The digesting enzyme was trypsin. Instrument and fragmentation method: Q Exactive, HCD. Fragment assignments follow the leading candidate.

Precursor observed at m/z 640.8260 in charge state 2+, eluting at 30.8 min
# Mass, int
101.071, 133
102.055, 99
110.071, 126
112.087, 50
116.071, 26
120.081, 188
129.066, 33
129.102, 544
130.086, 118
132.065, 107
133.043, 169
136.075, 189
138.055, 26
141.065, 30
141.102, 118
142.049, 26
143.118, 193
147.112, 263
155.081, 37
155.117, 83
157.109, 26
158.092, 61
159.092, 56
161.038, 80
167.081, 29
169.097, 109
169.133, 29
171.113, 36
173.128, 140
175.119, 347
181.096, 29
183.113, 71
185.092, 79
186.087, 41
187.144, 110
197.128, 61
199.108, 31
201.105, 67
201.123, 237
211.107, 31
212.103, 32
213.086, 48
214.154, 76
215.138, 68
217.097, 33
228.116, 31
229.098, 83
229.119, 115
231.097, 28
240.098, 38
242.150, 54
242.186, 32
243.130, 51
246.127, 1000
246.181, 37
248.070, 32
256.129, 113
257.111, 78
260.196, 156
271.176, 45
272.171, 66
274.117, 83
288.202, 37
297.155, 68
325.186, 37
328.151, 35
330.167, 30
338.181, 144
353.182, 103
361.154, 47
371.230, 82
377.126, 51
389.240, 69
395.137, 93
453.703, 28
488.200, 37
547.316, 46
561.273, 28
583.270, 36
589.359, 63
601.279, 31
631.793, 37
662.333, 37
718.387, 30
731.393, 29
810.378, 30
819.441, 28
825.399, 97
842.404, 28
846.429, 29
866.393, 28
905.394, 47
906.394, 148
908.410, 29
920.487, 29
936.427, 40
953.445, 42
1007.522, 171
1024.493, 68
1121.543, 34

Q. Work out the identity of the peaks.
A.
102.06 → Imm-E
129.10 → y1-H2O+
130.09 → y1-NH3+
133.04 → a1+
147.11 → y1+
242.19 → y2-H2O+
246.13 → a2+
260.20 → y2+
274.12 → b2+
330.17 → internal ESI
361.15 → b3+
371.23 → y3-H2O+
389.24 → y3+
589.36 → y5+
718.39 → y6+
819.44 → y7+
920.49 → y8+
1007.52 → y9+

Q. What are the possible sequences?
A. C[Carbamidomethyl]ISTTESIEIK (99%)

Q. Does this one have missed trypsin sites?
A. Missed sites: 0.

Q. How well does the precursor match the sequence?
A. We calculate m/z 640.8238, so the error is +3.5 ppm.

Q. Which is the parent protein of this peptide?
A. Cleavage and polyadenylation specificity factor subunit 2 (CPSF2, Q9P2I0), residues 522 to 532.